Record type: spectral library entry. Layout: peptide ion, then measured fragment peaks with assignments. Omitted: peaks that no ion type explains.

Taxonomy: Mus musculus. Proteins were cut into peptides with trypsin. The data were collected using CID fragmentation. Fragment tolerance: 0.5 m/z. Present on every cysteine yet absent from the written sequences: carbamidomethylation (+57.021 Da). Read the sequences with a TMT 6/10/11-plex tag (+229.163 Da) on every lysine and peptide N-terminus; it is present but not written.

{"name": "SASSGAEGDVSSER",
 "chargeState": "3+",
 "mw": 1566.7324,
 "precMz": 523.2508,
 "ions": [[175.2,14,"y1"],[345.7,23,"b6^2+"],[391.2,32,"y3"],[401.3,6,"b7-18^2+"],[410.3,54,"b7^2+"],[429.6,5,"b8-18^2+"],[438.8,22,"b8^2+"],[475.2,10,"b3"],[478.2,62,"y4"],[479.1,10,"y4 isotope"],[487.1,9,"b9-18^2+"],[496.5,38,"b9^2+"],[517.2,18,"parent-18^3+"],[536.8,7,"b10-18^2+"],[545.8,100,"b10^2+"],[577.2,13,"y5"],[580.3,5,"b11-18^2+"],[589.3,60,"b11^2+"],[619.2,10,"b5"],[623.8,9,"b12-18^2+"],[690.2,13,"b6"],[692.2,14,"y6"],[749.2,35,"y7"],[750.2,6,"y7 isotope"]]}
Posterior probability: 0.99

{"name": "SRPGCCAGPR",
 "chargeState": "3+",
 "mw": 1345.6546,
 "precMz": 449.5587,
 "ions": [[329.1,14,"y3"],[437.6,32,"y8^2+"],[443.8,100,"parent-18^3+"],[538.2,53,"b8^2+"]]}
Posterior probability: 0.99

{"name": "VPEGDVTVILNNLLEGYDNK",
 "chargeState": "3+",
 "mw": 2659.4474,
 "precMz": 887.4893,
 "ions": [[329.2,9,"b1"],[376.3,10,"y1"],[490.2,10,"y2"],[605.2,29,"y3"],[606.3,11,"y3 isotope"],[741.1,24,"b12^2+"],[768.2,10,"y4"],[797.5,100,"b13^2+"],[808.3,13,"b6-18 or y5-17"],[825.2,50,"y5"],[854.4,62,"b14^2+"],[918.7,9,"b15^2+"],[954.3,23,"y6"],[955.2,15,"y6 isotope"],[1026.3,21,"b8"],[1029.0,34,"b17^2+"],[1067.3,13,"y7"],[1139.4,9,"b9"]]}
Posterior probability: 0.99

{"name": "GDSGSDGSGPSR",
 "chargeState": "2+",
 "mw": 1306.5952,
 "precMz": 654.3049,
 "ions": [[342.2,3,"y3-17"],[399.2,3,"y4-17"],[402.2,28,"b2"],[403.0,2,"b2 isotope"],[416.3,2,"y4"],[489.2,2,"b3"],[542.2,3,"y6-18"],[546.2,2,"b4"],[560.2,100,"y6"],[561.2,9,"y6 isotope"],[633.2,5,"b5"],[645.3,33,"parent-18^2+"],[730.3,3,"b6-18"],[748.2,95,"b6"],[749.2,9,"b6 isotope"],[805.4,3,"b7"],[819.2,3,"y9"],[874.3,2,"b8-18"],[888.3,2,"y10-18"],[892.4,8,"b8"],[906.3,33,"y10"],[931.3,2,"b9-18"],[949.4,10,"b9"],[1021.3,2,"y11"],[1133.4,3,"b11"]]}
Posterior probability: 0.99

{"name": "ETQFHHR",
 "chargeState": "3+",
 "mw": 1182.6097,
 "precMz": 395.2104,
 "ions": [[120.1,6,"immonium F"],[175.2,22,"y1"],[225.3,14,"y3^2+"],[298.8,9,"y4^2+"],[312.3,36,"y2"],[359.3,8,"b1"],[389.5,100,"parent-18^3+"],[413.4,8,"y6^2+"],[436.8,18,"b5^2+"],[442.3,3,"b2-18"],[449.2,35,"y3"],[450.2,5,"y3 isotope"],[460.3,7,"b2"],[505.4,34,"b6^2+"],[588.4,32,"b3"],[589.5,3,"b3 isotope"],[596.2,15,"y4"],[597.3,3,"y4 isotope"],[735.3,19,"b4"],[736.3,5,"b4 isotope"],[872.3,10,"b5"]]}
Posterior probability: 0.99